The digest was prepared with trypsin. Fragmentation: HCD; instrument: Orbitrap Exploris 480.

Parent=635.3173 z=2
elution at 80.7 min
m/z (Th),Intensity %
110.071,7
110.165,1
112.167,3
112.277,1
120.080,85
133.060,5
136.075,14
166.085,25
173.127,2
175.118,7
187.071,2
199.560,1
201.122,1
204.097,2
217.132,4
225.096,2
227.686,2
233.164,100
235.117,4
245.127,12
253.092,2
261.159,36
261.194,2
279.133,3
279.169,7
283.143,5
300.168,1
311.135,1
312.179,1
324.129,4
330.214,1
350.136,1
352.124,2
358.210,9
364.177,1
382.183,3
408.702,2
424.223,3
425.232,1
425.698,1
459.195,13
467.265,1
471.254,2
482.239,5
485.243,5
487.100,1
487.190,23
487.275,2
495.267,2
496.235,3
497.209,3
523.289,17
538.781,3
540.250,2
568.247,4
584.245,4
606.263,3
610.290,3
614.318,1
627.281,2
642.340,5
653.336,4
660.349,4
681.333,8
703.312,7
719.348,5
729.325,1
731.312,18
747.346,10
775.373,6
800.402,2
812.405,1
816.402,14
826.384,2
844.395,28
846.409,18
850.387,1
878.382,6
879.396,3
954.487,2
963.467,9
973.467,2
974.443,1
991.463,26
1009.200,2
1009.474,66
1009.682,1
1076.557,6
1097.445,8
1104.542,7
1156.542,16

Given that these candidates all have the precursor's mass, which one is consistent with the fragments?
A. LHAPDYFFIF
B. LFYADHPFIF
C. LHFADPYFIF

Option B.

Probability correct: 99%
Explained peaks: 110.071 is immonium H, 120.080 is immonium F, 136.075 is immonium Y, 166.085 is y1, 187.071 is int(AD), 217.132 is int(PF-CO), 225.096 is int(DH-CO), 233.164 is a2, 235.117 is int(HP), 245.127 is int(PF), 253.092 is int(DH), 261.159 is b2, 279.169 is y2, 283.143 is int(FY-CO), 311.135 is int(FY), 324.129 is int(ADH), 350.136 is int(YAD), 358.210 is int(PFI), 382.183 is int(HPF), 424.223 is b3, 487.190 is int(YADH), 495.267 is int(HPFI), 496.235 is b8²⁺, 497.209 is int(DHPF), 523.289 is y4, 610.290 is b5, 660.349 is y5, 719.348 is a6, 729.325 is b6-H2O, 747.346 is b6, 775.373 is y6, 816.402 is a7, 826.384 is b7-H2O, 844.395 is b7, 846.409 is y7, 963.467 is a8, 991.463 is b8, 1009.474 is y8, 1076.557 is a9, 1104.542 is b9, 1156.542 is y9